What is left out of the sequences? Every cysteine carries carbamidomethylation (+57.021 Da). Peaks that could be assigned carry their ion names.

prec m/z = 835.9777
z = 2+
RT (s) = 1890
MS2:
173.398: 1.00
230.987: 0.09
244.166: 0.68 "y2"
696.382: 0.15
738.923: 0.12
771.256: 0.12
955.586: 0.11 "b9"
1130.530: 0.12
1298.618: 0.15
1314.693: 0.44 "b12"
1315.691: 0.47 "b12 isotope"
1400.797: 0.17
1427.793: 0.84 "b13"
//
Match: IARPASIVFTEELPK (uncertain, 60%); or something unlisted (uncertain, 40%)
Observed mass: 1669.941 Da

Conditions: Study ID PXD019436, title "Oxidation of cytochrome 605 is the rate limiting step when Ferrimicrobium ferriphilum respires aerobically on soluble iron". Organism of origin: Ferrimicrobium acidiphilum DSM 19497. Recorded for this sample: run type: fraction series; strain: DSM 19497; material: cells; fraction: basic reverse phase fraction 10. Digestion enzyme: trypsin. Measured on Orbitrap Fusion (HCD).